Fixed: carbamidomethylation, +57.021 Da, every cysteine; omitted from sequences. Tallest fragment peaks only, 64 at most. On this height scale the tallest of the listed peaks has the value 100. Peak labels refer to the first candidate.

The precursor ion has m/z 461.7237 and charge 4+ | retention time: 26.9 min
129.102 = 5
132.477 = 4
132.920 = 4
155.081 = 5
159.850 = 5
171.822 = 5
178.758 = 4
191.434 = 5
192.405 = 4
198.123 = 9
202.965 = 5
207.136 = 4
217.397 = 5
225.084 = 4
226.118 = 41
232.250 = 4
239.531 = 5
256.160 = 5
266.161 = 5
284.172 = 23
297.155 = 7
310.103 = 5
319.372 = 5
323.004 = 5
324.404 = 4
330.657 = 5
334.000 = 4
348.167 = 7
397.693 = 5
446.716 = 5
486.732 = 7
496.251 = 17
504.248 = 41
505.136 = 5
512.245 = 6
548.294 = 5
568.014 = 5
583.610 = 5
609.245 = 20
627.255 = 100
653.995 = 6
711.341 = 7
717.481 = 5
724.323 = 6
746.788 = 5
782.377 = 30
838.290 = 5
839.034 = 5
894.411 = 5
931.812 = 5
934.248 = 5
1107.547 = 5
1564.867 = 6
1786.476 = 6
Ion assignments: 129.102: y1-H2O, 198.123: int(PQ-CO), 226.118: int(PQ), 266.161: y2-H2O, 284.172: y2, 297.155: int(PQA), 348.167: b3-H2O, 446.716: y8-H2O^2, 496.251: y4, 504.248: y9^2, 512.245: int(PQATN), 609.245: b5-H2O, 627.255: b5, 711.341: y6, 782.377: y7
Best match: EHVM(+15.99)NPLPQATNPDHK (probable)
PTMs: oxidation on M4
Molecular formula: C78H122N24O26S
Calculated monoisotopic mass: 1842.8683 Da
Explained intensity: 63%
Bond coverage: 6 of 15
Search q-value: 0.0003
Species: Glycine max
Observed mass: 1842.866 Da
Order taken from the database: E1-N5, P6-L7, P8-Q9, T11-N12, P13-D14, H15-K16

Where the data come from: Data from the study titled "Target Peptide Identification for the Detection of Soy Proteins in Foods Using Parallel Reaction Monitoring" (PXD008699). Sample species: Glycine max. Recorded for this sample: material: seed (soy ingredient); extract: Tris-HCl urea DTT PVPP buffer, tryptic digest. Cleaved with trypsin. Which instrument and fragmentation? Q Exactive and HCD.